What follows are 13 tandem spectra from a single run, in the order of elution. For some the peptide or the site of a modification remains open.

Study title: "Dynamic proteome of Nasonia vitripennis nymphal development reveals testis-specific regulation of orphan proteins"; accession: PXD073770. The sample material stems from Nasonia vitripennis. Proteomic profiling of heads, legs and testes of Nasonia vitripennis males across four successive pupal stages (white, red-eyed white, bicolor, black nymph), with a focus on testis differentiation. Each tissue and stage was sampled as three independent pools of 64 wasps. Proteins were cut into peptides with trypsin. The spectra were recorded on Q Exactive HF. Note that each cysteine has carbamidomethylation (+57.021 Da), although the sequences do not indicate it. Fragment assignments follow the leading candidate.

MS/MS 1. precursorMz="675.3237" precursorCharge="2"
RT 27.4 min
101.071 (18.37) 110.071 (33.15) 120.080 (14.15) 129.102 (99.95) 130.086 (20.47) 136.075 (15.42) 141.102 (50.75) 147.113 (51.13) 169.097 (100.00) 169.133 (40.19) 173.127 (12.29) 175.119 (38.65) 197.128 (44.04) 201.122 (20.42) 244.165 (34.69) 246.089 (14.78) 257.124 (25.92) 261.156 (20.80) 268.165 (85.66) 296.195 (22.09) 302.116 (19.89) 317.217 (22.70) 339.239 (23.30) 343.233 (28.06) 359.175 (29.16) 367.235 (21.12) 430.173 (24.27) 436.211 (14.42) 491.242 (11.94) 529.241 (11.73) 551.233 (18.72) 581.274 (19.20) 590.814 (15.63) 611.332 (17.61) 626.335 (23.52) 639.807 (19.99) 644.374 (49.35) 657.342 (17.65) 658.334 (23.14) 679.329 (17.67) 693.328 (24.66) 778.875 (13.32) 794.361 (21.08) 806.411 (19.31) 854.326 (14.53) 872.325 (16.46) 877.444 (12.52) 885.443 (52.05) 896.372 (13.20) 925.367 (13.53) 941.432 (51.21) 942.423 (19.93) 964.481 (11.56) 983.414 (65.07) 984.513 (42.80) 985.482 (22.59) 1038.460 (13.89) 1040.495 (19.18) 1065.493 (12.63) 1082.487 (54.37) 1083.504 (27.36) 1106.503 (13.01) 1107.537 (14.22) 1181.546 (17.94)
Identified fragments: 147.113: y1+ +K, 343.233: y3+ +PV, 983.414: y9+, 1082.487: y10+ +V, 1181.546: y11+ +V, 639.807: y12++ +P, 169.097: b2+ +AP, 268.165: b3+ +V, 367.235: b4+ +V, 129.102: y1-H2O+, 130.086: y1-NH3+, 885.443: y9-H3PO4+, 984.513: y10-H3PO4+, 590.814: y12-H3PO4++, 141.102: a2+, 339.239: a4+, 626.335: precursor-H3PO4++, 296.195: internal-PVV
Proposed sequence: APVVSNNTGS(+79.97)PVK (prob. 0.80); APVVSNNT(+79.97)GSPVK (prob. 0.15)

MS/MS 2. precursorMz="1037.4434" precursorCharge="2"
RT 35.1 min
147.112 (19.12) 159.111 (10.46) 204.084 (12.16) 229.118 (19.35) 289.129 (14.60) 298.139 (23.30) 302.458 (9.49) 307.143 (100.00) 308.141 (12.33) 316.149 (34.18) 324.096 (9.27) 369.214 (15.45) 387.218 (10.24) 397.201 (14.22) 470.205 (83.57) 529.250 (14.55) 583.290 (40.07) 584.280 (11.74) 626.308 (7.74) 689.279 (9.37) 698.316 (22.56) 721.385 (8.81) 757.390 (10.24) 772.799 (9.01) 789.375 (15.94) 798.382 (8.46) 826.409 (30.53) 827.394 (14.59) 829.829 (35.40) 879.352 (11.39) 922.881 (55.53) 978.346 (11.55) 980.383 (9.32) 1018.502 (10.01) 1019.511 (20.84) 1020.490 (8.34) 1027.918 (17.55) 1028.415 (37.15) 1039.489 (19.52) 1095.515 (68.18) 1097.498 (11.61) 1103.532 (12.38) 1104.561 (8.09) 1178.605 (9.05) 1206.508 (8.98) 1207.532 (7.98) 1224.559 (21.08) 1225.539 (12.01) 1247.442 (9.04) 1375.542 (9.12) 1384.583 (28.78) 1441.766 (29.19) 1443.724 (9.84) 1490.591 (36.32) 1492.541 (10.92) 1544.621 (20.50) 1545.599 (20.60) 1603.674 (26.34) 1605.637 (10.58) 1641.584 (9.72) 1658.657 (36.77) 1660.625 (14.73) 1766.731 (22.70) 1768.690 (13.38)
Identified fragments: 147.112: y1+ +K, 307.143: y2+ +C, 470.205: y3+ +Y, 583.290: y4+ +I, 698.316: y5+ +D, 826.409: y6+ +K, 1095.515: y9+ +GPD, 1224.559: y10+ +E, 1384.583: y11+ +C, 1544.621: y12+ +C, 772.799: y12++, 1658.657: y13+ +N, 829.829: y13++, 922.881: y15++ +SV, 980.383: y16++ +D, 229.118: b2+ +LD, 316.149: b3+ +S, 1375.542: b12+, 1490.591: b13+ +D, 1603.674: b14+ +I, 1766.731: b15+ +Y, 1020.490: y8-H2O+, 1207.532: y10-NH3+, 298.139: b3-H2O+, 397.201: b4-H2O+, 1027.918: precursor-H2O++, 1028.415: precursor-NH3++
Proposed sequence: LDSVNCCEGPDKDIYCK isolated at M+1 (prob. 0.99)
Calculated monoisotopic mass: 2071.8649 Da | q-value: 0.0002

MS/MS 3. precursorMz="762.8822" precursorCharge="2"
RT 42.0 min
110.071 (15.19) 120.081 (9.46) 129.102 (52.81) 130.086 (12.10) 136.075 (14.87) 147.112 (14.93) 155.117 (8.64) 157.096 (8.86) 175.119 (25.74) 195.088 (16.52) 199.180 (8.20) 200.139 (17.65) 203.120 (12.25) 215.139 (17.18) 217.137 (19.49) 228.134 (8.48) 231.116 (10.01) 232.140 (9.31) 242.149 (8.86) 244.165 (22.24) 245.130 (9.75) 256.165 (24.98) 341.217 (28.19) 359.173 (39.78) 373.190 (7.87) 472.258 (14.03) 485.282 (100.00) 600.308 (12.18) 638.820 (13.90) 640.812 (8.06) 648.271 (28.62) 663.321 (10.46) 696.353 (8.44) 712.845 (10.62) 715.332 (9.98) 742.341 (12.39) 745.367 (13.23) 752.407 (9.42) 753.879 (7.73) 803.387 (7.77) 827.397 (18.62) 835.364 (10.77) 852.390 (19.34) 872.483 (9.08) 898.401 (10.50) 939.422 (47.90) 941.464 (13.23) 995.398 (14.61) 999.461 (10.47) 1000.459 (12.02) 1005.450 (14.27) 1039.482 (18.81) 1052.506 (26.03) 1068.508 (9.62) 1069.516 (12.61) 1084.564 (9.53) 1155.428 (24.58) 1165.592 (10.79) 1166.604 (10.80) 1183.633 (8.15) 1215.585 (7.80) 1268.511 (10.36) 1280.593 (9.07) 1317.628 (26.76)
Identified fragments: 175.119: y1+ +R, 485.282: y4+ +PNV, 600.308: y5+ +D, 715.332: y6+ +D, 852.390: y7+ +H, 939.422: y8+ +S, 1052.506: y9+ +L, 1165.592: y10+ +L, 712.845: y12++ +MQ, 231.116: b2+ +VM, 359.173: b3+ +Q, 472.258: b4+ +L, 1039.482: b9+, 835.364: y7-NH3+, 638.820: y11-NH3++, 203.120: a2+, 373.190: internal-MQL, 110.071: Imm-H, 1166.604: y10+ isotope
Proposed sequence: VMQLLSHDDPNVR isolated at M+1 (prob. 0.99)
Calculated monoisotopic mass: 1522.7562 Da | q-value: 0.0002

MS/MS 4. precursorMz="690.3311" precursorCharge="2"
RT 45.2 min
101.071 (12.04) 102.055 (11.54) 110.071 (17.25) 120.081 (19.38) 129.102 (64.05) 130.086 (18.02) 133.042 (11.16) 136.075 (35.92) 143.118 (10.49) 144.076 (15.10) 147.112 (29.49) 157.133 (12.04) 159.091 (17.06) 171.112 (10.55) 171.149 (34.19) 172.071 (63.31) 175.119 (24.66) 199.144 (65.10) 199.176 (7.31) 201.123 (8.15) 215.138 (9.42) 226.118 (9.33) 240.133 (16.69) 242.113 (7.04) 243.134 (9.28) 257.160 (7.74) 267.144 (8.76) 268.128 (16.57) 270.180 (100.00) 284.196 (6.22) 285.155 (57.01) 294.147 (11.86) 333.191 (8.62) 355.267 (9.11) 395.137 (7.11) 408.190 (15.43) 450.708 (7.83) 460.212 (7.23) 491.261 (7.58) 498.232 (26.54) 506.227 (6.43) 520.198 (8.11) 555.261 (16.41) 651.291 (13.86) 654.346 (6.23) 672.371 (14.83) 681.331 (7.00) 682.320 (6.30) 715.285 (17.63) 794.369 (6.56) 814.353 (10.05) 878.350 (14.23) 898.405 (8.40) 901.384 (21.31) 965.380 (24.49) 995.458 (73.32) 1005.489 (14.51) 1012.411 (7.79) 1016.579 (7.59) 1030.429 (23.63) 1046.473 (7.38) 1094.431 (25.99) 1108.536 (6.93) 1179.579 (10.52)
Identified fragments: 147.112: y1+ +K, 333.191: y2+ +W, 1046.473: b9+, 129.102: y1-H2O+, 130.086: y1-NH3+, 654.346: b6-H2O+, 681.331: precursor-NH3++, 102.055: Imm-E, 133.042: Imm-C(cam), 159.091: Imm-W
Proposed sequence: KGVCLNMENWK isolated at M+1 (prob. 0.35)

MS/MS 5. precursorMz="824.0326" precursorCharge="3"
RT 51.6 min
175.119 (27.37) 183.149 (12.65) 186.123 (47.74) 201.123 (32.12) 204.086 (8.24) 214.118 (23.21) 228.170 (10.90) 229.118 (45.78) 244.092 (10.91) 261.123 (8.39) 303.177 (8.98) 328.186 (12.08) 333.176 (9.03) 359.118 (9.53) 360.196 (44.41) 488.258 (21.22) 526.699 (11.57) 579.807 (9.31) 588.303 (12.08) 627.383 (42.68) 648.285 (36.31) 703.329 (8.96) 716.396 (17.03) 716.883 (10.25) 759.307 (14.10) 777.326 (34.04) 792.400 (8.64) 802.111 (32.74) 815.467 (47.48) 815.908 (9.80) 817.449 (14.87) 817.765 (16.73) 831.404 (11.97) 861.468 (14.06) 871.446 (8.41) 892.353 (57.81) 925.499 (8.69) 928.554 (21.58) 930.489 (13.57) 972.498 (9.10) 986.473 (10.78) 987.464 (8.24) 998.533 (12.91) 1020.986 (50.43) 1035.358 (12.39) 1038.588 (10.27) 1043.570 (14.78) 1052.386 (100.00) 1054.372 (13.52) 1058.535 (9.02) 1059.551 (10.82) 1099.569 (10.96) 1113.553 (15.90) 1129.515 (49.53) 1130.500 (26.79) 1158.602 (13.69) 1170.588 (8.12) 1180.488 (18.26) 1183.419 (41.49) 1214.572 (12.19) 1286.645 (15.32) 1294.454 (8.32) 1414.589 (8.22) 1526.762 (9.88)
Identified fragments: 175.119: y1+ +R, 303.177: y2+ +Q, 360.196: y3+ +G, 488.258: y4+ +Q, 648.285: y5+ +C, 777.326: y6+ +E, 892.353: y7+ +D, 1052.386: y8+ +C, 526.699: y8++, 1183.419: y9+ +M, 229.118: b2+ +VE, 328.186: b3+ +V, 716.396: b6+ +KPY, 815.467: b7+ +V, 928.554: b8+ +L, 1043.570: b9+ +D, 1158.602: b10+ +D, 579.807: b10++, 1286.645: b11+ +Q, 759.307: y6-H2O+, 1035.358: y8-NH3+, 1294.454: y10-NH3+, 201.123: a2+, 228.170: internal-VK, 244.092: internal-DQ, 261.123: internal-PY, 359.118: internal-DDQ, 588.303: internal-PYVLD, 703.329: internal-PYVLDD
Proposed sequence: VEVKPYVLDDQMCDECQGQR isolated at M+1 (prob. 0.99)
Calculated monoisotopic mass: 2468.0770 Da | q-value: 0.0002

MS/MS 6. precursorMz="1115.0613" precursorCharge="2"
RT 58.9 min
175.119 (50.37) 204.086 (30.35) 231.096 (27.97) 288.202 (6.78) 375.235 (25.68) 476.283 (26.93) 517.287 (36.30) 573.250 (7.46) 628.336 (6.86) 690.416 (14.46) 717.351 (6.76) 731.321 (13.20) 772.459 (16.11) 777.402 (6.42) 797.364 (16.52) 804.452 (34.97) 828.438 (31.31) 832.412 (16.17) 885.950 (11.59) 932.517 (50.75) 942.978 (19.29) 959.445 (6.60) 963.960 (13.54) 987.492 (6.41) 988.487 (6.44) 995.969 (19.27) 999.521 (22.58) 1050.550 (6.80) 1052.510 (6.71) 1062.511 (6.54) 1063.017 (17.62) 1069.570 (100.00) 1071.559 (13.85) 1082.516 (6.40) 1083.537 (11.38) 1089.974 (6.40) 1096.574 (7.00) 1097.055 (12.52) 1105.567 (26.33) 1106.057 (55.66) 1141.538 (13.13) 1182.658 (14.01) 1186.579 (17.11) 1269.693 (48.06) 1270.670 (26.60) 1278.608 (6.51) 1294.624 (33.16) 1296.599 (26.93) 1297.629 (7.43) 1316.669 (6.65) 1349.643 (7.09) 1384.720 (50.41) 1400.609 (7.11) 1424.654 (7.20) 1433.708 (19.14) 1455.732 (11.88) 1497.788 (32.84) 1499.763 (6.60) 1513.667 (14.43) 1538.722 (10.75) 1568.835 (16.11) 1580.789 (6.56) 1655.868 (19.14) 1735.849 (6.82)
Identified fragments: 175.119: y1+ +R, 288.202: y2+ +I, 375.235: y3+ +S, 476.283: y4+ +T, 690.416: y6+ +TI, 804.452: y7+ +N, 932.517: y8+ +Q, 1069.570: y9+ +H, 1182.658: y10+ +I, 1269.693: y11+ +S, 1384.720: y12+ +D, 1497.788: y13+ +L, 1568.835: y14+ +A, 1655.868: y15+ +S, 828.438: y15++, 885.950: y16++ +D, 942.978: y17++ +N, 999.521: y18++ +I, 231.096: b2+ +TE, 573.250: b5+ +IND, 731.321: b7+ +SA, 959.445: b9+ +LD, 1296.599: b12+ +SIH, 1424.654: b13+ +Q, 1538.722: b14+ +N, 1141.538: b11-H2O+, 1278.608: b12-H2O+, 1105.567: precursor-H2O++, 1106.057: precursor-NH3++
Proposed sequence: TEINDSALDSIHQNTITSIR isolated at M+1 (prob. 0.99)
Calculated monoisotopic mass: 2227.1081 Da | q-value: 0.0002

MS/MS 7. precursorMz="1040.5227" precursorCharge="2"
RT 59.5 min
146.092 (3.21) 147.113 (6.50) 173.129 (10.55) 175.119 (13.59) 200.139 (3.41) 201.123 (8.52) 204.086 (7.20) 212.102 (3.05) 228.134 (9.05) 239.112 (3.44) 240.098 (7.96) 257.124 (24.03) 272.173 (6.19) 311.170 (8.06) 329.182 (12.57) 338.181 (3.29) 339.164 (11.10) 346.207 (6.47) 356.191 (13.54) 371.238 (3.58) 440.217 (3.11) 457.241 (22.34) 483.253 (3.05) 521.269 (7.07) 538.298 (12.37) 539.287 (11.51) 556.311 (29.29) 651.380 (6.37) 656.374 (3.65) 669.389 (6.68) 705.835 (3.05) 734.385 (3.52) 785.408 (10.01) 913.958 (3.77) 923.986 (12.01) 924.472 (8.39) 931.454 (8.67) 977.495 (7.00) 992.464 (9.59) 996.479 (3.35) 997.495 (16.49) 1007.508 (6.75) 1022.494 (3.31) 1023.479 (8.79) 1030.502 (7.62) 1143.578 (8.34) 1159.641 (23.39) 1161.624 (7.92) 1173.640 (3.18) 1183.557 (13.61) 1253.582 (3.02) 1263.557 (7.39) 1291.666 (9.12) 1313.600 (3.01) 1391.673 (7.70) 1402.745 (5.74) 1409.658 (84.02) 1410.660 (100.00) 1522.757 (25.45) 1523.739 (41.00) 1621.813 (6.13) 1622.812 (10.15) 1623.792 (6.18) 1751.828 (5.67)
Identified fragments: 147.113: y1+ +K, 656.374: y5+, 785.408: y6+ +E, 997.495: y8+ +PD, 1183.557: y10+ +GE, 1409.658: y12+ +PE, 1522.757: y13+ +L, 1621.813: y14+ +V, 201.123: b2+ +TV, 329.182: b3+ +Q, 457.241: b4+ +Q, 556.311: b5+ +V, 669.389: b6+ +L, 311.170: b3-H2O+, 440.217: b4-NH3+, 538.298: b5-H2O+, 539.287: b5-NH3+, 651.380: b6-H2O+, 173.129: a2+, 1030.502: precursor-H2O++, 200.139: internal-VQ-CO, 228.134: internal-VQ, 257.124: internal-QQ, 356.191: internal-VQQ, 1410.660: y12+ isotope, 1622.812: y14+ isotope
Proposed sequence: TVQQVLPEGEPDEFSFKK isolated at M+2 (prob. 0.99)
Calculated monoisotopic mass: 2077.0368 Da | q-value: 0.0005

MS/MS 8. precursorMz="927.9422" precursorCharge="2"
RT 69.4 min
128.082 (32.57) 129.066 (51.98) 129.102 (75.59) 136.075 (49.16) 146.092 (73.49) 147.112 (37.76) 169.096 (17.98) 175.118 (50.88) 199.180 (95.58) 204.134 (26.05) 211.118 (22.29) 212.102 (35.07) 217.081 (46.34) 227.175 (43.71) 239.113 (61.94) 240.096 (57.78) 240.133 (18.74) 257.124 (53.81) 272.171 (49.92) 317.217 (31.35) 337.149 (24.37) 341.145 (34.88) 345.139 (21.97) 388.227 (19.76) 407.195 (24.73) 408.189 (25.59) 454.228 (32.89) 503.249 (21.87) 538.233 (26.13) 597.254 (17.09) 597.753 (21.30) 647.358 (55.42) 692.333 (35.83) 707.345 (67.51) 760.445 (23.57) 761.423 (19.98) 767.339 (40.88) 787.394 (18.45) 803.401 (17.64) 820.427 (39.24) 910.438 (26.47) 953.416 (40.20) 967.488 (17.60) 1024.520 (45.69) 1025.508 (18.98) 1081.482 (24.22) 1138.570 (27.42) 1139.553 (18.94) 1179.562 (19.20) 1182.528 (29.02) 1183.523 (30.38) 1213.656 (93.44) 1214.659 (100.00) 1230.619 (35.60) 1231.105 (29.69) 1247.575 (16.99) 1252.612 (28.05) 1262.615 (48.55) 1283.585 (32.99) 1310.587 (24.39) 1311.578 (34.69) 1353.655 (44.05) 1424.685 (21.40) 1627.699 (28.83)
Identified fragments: 147.112: y1+ +K, 407.195: y3+ +ME, 538.233: y4+ +M, 767.339: y6+ +TQ, 953.416: y7+ +W, 1081.482: y8+ +Q, 1182.528: y9+ +T, 1283.585: y10+ +T, 1627.699: y13+ +SEQ, 227.175: b2+ +LI, 129.102: y1-H2O+, 199.180: a2+, 1183.523: y9+ isotope
Proposed sequence: LISEQTTQWTQMMEK isolated at M+1 (prob. 0.99)
Calculated monoisotopic mass: 1852.8699 Da | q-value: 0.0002

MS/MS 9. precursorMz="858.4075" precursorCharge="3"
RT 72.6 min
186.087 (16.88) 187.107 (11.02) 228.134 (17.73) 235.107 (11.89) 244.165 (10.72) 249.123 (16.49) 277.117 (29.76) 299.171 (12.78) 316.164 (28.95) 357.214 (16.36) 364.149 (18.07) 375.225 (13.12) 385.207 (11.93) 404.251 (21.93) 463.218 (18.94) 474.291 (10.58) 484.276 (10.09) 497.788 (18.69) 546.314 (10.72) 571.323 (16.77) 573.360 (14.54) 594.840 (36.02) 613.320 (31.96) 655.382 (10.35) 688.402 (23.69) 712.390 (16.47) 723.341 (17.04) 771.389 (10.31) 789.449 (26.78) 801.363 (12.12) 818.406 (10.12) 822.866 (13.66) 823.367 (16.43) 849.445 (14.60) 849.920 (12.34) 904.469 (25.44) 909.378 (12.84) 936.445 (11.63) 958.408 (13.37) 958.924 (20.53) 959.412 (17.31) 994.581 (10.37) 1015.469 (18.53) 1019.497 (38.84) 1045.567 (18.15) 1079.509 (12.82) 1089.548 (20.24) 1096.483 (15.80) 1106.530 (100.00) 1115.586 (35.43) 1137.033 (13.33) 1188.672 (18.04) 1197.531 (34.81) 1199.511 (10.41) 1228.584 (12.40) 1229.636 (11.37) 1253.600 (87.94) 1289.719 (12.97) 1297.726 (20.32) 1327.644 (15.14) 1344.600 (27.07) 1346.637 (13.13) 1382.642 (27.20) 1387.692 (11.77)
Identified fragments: 723.341: y6+, 936.445: y8+ +NV, 1096.483: y9+ +C, 1197.531: y10+ +T, 1344.600: y11+ +F, 822.866: y13++ +YH, 1228.584: y21++, 186.087: b2+ +NA, 299.171: b3+ +L, 655.382: b6+ +DKI, 1089.548: b10+, 316.164: y3-NH3+, 823.367: y13++ isotope
Proposed sequence: NALDKIVGDYHFTCNVNEFASR isolated at M+3 (prob. 0.99)
Calculated monoisotopic mass: 2569.2020 Da | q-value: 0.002

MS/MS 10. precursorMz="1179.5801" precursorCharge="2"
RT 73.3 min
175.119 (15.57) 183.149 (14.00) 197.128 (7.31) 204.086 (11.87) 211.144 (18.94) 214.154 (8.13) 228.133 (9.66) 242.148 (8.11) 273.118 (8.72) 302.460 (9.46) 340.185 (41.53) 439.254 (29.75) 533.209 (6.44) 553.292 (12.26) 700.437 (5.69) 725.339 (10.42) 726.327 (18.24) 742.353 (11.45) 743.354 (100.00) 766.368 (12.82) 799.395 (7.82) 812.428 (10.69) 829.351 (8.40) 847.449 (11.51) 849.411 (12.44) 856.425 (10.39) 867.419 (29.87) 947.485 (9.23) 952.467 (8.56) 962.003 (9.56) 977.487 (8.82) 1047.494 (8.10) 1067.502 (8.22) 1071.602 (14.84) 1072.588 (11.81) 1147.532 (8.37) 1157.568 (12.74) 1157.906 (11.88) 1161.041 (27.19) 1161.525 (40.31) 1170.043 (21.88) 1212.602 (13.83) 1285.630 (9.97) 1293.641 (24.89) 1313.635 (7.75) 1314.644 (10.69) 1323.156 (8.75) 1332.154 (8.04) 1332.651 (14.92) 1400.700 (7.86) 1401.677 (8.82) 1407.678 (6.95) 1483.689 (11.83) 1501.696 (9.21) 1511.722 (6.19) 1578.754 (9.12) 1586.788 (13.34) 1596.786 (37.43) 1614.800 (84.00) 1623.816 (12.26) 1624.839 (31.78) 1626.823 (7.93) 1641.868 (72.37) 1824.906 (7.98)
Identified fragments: 533.209: y5+, 743.354: y7+ +PI, 856.425: y8+ +I, 766.368: b6+, 867.419: b7+ +T, 1212.602: b10+ +PTF, 1313.635: b11+ +T, 1501.696: b13+ +TS, 1614.800: b14+ +I, 1824.906: b16+ +PI, 977.487: b17++ +E, 725.339: y7-H2O+, 726.327: y7-NH3+, 849.411: b7-H2O+, 1047.494: b9-H2O+, 1483.689: b13-H2O+, 742.353: b13-H2O++, 1596.786: b14-H2O+, 799.395: b14-NH3++, 1285.630: a11+, 1586.788: a14+, 340.185: internal-PIE, 439.254: internal-PIEV, 553.292: internal-PIEVN, 1314.644: b11+ isotope
Proposed sequence: KHEELETPTFTTSIPIEVNGD isolated at M+1 (prob. 0.90)
Calculated monoisotopic mass: 2356.1434 Da | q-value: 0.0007

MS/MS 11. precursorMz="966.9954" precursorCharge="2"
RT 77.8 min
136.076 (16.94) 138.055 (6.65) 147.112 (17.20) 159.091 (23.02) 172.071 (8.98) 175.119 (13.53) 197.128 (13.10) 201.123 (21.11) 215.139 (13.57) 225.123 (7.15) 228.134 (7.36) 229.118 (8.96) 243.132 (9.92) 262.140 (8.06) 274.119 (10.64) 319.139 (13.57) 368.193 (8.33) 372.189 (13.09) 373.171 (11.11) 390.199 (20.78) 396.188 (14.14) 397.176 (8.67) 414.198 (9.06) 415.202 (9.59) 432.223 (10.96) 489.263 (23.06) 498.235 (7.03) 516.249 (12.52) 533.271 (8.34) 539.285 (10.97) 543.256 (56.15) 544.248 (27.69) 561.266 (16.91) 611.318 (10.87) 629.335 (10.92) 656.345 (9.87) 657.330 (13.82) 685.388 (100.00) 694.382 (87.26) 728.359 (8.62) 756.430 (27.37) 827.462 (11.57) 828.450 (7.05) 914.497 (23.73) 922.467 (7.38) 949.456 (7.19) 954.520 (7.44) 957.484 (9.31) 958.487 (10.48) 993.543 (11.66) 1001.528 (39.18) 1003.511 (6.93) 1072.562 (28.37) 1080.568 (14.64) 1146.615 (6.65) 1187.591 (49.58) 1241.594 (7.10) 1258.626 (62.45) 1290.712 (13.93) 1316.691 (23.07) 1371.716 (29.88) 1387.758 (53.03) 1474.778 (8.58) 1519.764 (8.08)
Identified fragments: 147.112: y1+ +K, 262.140: y2+ +D, 390.199: y3+ +Q, 489.263: y4+ +V, 685.388: y6+ +PV, 756.430: y7+ +A, 827.462: y8+ +A, 914.497: y9+ +S, 1001.528: y10+ +S, 1072.562: y11+ +A, 1187.591: y12+ +D, 1258.626: y13+ +A, 1371.716: y14+ +L, 243.132: b2+ +EL, 414.198: b4+ +GN, 561.266: b5+ +F, 372.189: y3-H2O+, 373.171: y3-NH3+, 1241.594: y13-NH3+, 225.123: b2-H2O+, 396.188: b4-H2O+, 397.176: b4-NH3+, 543.256: b5-H2O+, 656.345: b6-H2O+, 657.330: b6-NH3+, 728.359: b7-NH3+, 215.139: a2+, 533.271: a5+, 957.484: precursor-H2O++, 172.071: internal-GN, 197.128: internal-PV, 228.134: internal-VQ, 319.139: internal-GNF, 432.223: internal-LGNF, 539.285: internal-PVVQD
Proposed sequence: ELGNFLADASSAAPVVQDK isolated at M+1 (prob. 0.99)
Calculated monoisotopic mass: 1930.9636 Da | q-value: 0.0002

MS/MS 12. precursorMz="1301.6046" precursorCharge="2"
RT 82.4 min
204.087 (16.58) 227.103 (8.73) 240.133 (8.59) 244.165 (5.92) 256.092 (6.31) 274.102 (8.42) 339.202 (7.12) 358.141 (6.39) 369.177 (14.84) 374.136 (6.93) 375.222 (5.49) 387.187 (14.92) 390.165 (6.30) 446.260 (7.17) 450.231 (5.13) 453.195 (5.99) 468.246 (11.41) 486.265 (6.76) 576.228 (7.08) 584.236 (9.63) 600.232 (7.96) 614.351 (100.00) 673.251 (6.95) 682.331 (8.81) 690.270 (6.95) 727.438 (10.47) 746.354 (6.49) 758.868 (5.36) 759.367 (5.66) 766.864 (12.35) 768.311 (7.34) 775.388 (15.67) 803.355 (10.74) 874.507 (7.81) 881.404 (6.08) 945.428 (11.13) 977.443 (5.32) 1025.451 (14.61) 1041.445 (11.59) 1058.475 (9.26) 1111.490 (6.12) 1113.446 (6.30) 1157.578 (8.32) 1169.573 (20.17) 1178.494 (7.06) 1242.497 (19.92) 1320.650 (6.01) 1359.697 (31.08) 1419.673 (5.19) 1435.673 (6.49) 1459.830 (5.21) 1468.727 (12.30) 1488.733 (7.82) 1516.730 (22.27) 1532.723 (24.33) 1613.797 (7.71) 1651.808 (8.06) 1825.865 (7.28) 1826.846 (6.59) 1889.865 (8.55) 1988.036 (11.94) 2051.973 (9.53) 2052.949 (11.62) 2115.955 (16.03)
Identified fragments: 682.331: y5+, 1025.451: y8+ +PMD, 1419.673: y12+, 1516.730: y13+ +P, 758.868: y13++, 1889.865: y16+ +PEM(+15.99), 945.428: y16++, 2115.955: y18+ +PE, 1058.475: y18++, 274.102: b3+ +DGT, 387.187: b4+ +I, 486.265: b5+ +V, 1825.865: y16-CH4SO+, 256.092: b3-H2O+, 369.177: b4-H2O+, 468.246: b5-H2O+, 374.136: internal-PEM(+15.99), 453.195: internal-PEPE, 600.232: internal-PEPEM(+15.99), 759.367: y13++ isotope
Proposed sequence: DGTIVPEPEM(+15.99)PPPTVPMDYSWAR isolated at M+1 (prob. 0.70); DGTIVPEPEMPPPTVPM(+15.99)DYSWAR isolated at M+1 (prob. 0.15)

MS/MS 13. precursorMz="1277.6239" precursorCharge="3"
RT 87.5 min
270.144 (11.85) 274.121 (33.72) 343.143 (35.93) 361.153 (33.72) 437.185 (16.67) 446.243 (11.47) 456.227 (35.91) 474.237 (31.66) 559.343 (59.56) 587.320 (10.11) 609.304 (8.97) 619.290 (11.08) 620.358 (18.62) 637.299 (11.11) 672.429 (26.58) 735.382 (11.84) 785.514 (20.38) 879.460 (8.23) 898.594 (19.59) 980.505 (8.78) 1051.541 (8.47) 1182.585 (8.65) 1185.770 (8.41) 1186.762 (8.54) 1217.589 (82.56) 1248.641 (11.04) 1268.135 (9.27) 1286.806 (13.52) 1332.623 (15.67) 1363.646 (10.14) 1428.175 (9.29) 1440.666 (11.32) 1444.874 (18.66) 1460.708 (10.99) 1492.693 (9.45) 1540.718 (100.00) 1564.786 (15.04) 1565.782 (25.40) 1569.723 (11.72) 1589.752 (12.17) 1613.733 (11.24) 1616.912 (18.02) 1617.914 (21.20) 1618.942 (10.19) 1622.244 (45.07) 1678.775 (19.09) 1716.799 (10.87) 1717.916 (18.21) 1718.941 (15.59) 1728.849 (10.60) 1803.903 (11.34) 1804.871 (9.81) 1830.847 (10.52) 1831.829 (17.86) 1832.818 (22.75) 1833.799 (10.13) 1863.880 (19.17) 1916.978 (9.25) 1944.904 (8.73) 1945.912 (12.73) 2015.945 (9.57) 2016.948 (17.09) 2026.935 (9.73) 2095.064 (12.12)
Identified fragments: 620.358: y5+, 735.382: y6+ +D, 1217.589: y10+, 609.304: y10++, 1332.623: y11+ +D, 1460.708: y12+ +K, 1589.752: y13+ +E, 1803.903: y15+ +TL, 1916.978: y16+ +L, 1248.641: y21++, 1540.718: y26++, 1622.244: y27++ +Y, 1678.775: y28++ +I, 274.121: b2+ +LC, 361.153: b3+ +S, 474.237: b4+ +I, 587.320: b5+ +I, 2026.935: b17+, 1613.733: y27-NH3++, 343.143: b3-H2O+, 456.227: b4-H2O+, 446.243: a4+
Proposed sequence: LCSIIYPEENDVGEFFLTLEKDPQQEDFLQGR isolated at M+1 (prob. 0.85)
Calculated monoisotopic mass: 3828.8193 Da | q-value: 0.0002